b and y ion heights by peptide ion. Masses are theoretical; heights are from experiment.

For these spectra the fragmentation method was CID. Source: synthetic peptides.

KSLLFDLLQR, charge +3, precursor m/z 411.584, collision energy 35
152.092/1 y2²⁺;
165.113/1 b3²⁺;
175.119/12 y1;
208.634/17 y3²⁺;
216.134/1 b2;
221.655/1 b4²⁺;
265.176/32 y4²⁺;
295.189/7 b5²⁺;
303.178/100 y2;
322.690/23 y5²⁺;
329.218/3 b3;
352.703/20 b6²⁺;
396.224/15 y6²⁺;
416.262/36 y3;
442.302/61 b4;
452.766/10 y7²⁺;
465.787/50 b8²⁺;
509.308/1 y8²⁺;
529.346/26 y4;
552.824/2 y9²⁺;
589.371/18 b5;
644.373/13 y5;
704.398/61 b6;
791.441/1 y6;
817.482/21 b7;
904.525/1 y7;
930.566/1 b8

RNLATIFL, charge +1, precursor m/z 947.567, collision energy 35
271.151/3 b2;
279.170/1 y2;
384.235/6 b3;
392.254/1 y3;
455.272/11 b4;
493.302/3 y4;
556.320/17 b5;
564.339/3 y5;
669.404/32 b6;
677.423/1 y6;
791.466/3 y7;
816.473/100 b7

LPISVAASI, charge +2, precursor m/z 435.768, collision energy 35
132.102/23 y1;
211.144/3 b2;
219.134/68 y2;
290.171/20 y3;
324.228/12 b3;
361.208/60 y4;
411.260/6 b4;
460.277/4 y5;
510.329/86 b5;
547.309/11 y6;
581.366/31 b6;
652.403/100 b7;
739.435/99 b8;
757.445/8 y8

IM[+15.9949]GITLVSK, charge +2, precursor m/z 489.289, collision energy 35
147.113/1 y1;
234.145/6 y2;
261.127/12 b2;
274.176/1 y5²⁺;
318.148/3 b3;
330.718/1 y6²⁺;
333.213/4 y3;
431.232/6 b4;
432.747/13 y8²⁺;
446.297/3 y4;
532.280/2 b5;
547.345/14 y5;
645.364/3 b6;
660.429/3 y6;
717.451/100 y7;
744.432/3 b7;
831.464/1 b8;
864.486/13 y8